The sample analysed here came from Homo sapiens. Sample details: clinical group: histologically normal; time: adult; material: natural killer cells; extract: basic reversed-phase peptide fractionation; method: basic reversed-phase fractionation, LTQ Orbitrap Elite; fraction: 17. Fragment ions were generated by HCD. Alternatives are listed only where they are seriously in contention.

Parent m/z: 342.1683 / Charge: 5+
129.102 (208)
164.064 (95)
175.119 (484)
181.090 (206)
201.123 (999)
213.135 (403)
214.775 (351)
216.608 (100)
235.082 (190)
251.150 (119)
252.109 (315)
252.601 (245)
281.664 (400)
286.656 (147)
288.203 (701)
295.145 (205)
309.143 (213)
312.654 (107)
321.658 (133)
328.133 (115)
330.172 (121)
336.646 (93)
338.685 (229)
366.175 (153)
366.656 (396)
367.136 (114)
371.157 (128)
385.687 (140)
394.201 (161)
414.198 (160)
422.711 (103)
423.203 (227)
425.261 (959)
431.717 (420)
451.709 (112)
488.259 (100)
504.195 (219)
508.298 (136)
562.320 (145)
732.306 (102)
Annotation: 175.119 [y1+], 201.123 [a2+], 213.135 [y3++], 251.150 [internal-LH], 252.109 [internal-HN], 281.664 [y4++], 288.203 [y2+], 309.143 [b5++], 330.172 [y5-NH3++], 338.685 [y5++], 366.175 [b3+], 366.656 [b6++], 367.136 [internal-NHD], 394.201 [y6-H2O++], 414.198 [internal-LGEN], 422.711 [y7-H2O++], 423.203 [b7++], 425.261 [y3+], 431.717 [y7++], 451.709 [b8++], 488.259 [y8++], 504.195 [internal-HNHD], 562.320 [y4+], 732.306 [b6+]
Rank 1: DLHNHDLGENHHLR 99%
Modifications: none
Elemental formula: C71H107N27O23
Precursor mass error: +1.1 ppm
Explained intensity: 74%
Bonds covered: 10 of 13
From protein: Polypyrimidine tract-binding protein 1 (PTBP1, P26599)
Measured neutral mass: 1705.805 Da